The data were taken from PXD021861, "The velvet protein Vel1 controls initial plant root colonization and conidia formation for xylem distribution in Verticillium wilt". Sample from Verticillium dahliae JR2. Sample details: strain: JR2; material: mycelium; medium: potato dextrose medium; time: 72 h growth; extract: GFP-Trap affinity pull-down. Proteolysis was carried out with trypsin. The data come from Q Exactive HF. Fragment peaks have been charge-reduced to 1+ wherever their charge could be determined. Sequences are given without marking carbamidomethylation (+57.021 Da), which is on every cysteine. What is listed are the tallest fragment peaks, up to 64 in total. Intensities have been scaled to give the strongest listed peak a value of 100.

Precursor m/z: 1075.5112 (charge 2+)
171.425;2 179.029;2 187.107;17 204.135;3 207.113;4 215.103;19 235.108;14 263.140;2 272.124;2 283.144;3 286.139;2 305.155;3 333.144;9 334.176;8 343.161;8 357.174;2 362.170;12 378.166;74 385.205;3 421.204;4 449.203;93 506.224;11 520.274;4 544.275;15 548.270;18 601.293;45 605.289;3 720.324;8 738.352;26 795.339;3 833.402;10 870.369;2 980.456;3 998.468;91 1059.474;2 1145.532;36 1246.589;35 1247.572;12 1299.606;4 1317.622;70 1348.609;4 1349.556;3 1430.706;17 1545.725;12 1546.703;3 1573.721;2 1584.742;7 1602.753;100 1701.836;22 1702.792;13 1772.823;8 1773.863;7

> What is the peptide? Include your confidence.
DVYAVGDIATFPYHGPGGEGK
Estimated probability: 0.99

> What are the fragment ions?
204.135 -> y2 +GK; 544.275 -> y6; 601.293 -> y7 +G; 738.352 -> y8 +H; 998.468 -> y10 +PY; 1145.532 -> y11 +F; 1246.589 -> y12 +T; 1317.622 -> y13 +A; 1430.706 -> y14 +I; 1545.725 -> y15 +D; 1602.753 -> y16 +G; 1701.836 -> y17 +V; 215.103 -> b2 +DV; 378.166 -> b3 +Y; 449.203 -> b4 +A; 548.270 -> b5 +V; 605.289 -> b6 +G; 720.324 -> b7 +D; 833.402 -> b8 +I; 980.456 -> y10-H2O; 1299.606 -> y13-H2O; 1584.742 -> y16-H2O; 187.107 -> a2; 520.274 -> a5; 207.113 -> internal YA-CO; 235.108 -> internal YA; 263.140 -> internal VY; 272.124 -> internal VGD; 286.139 -> internal GDI; 334.176 -> internal VYA; 343.161 -> internal AVGD; 357.174 -> internal GDIA; 385.205 -> internal VGDI